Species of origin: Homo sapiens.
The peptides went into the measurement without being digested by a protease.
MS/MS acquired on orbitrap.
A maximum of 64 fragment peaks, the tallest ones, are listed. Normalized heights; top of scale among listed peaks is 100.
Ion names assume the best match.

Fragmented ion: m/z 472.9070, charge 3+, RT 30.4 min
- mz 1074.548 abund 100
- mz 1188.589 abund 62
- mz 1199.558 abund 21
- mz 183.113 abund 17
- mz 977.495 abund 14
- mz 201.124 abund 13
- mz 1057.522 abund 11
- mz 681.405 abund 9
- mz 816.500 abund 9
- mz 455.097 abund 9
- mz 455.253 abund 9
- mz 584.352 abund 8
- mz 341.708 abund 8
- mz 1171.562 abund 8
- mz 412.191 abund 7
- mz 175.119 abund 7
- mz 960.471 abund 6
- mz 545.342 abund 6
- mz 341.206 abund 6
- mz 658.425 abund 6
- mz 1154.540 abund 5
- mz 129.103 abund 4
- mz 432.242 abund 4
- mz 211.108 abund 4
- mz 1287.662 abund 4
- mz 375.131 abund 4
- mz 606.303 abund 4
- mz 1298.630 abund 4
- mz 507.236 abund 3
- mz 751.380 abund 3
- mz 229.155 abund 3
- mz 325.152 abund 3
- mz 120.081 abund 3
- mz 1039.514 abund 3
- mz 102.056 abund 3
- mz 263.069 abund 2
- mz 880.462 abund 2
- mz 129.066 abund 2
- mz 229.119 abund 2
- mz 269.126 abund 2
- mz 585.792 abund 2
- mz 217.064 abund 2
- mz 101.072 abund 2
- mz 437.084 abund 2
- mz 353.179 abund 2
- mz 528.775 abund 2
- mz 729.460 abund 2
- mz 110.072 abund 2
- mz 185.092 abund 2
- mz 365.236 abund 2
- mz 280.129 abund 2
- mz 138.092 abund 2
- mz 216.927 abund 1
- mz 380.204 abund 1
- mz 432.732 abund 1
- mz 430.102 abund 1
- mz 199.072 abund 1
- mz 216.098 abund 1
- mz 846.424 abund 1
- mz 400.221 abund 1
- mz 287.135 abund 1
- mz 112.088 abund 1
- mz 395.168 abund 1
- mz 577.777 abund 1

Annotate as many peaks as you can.
y_1 +R 175.119; y_4 +MNS 507.236; y_5 +V 606.303; y_8 +NTR 977.495; y_9 +P 1074.548; y_10 +N 1188.589; y_11 +V 1287.662; b_2 +EV 229.119; y_7-NH3 846.424; y_8-NH3 960.471; y_9-NH3 1057.522; y_9-H2O^2 528.775; y_10-NH3 1171.562; y_10-H2O^2 585.792; b_2-H2O 211.108; b_3-H2O 325.152; a_1 102.056; a_2 201.124; imm(R-NH3) 112.088

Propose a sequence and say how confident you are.
EVNPNTRVMNSR
How sure: 99%
Another precursor seems to contribute: GASALIKER [z=2] - b_2 129.066; b_3 216.098; b_4 287.135; b_5 400.221; y_4 545.342; y_5 658.425; y_6 729.460; y_7 816.500